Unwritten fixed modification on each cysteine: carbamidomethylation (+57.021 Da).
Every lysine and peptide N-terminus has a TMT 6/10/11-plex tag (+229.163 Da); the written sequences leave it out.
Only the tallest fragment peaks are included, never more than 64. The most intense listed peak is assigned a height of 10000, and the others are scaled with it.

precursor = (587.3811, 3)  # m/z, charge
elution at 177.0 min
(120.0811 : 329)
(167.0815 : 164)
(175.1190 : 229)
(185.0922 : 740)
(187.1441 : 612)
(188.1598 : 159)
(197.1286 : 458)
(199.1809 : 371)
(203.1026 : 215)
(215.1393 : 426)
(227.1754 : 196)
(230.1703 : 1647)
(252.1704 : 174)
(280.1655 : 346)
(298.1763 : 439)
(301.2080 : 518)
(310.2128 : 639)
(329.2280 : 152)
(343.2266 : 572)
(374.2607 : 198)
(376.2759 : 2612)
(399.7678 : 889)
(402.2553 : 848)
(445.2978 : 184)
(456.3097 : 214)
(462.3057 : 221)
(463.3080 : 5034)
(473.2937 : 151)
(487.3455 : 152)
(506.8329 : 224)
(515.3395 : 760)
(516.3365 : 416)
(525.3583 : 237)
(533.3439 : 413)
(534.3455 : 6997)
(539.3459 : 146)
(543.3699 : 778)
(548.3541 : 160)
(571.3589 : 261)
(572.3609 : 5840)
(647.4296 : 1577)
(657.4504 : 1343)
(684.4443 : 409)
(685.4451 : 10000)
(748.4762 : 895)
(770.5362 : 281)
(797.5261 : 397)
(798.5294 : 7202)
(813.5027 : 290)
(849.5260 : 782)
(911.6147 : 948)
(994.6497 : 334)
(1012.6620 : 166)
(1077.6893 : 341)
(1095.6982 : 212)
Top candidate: ATIGILITTIASK
P(correct): 0.99
Precursor mass error: -0.6 ppm
Intensity explained: 86%
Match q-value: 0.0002
Neutral mass: 1759.121 Da
Annotation: int(TT-H2O) 185.0922; int(TI-CO) 187.1441; int(TI-H2O) 197.1286; int(IL-CO) 199.1809; int(TT) 203.1026; int(TI) 215.1393; int(IL) 227.1754; whole tag 230.1703; b1 301.2080; a2 374.2607; y1 376.2759; b2 402.2553; y2-H2O 445.2978; y2 463.3080; y7-NH3^2+ 473.2937; a3 487.3455; b3 515.3395; y3-H2O 516.3365; y3 534.3455; b4 572.3609; y4 647.4296; a5 657.4504; b5 685.4451; y5 748.4762; a6 770.5362; b6 798.5294; y6 849.5260; b7 911.6147; b8-H2O 994.6497; b8 1012.6620; b9-H2O 1095.6982

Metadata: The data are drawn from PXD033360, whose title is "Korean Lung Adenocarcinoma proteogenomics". Derived from Homo sapiens. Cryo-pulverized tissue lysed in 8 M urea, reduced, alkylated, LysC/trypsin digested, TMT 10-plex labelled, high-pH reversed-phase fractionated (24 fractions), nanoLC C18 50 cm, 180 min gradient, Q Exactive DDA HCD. The sample: material: lung tissue; clinical group: never-smoker lung adenocarcinoma without EGFR or ALK alteration; extract: tryptic peptides, high-pH reversed-phase fraction, global proteome; fraction: 19. Protein cleavage by trypsin. Setup: Q Exactive, HCD.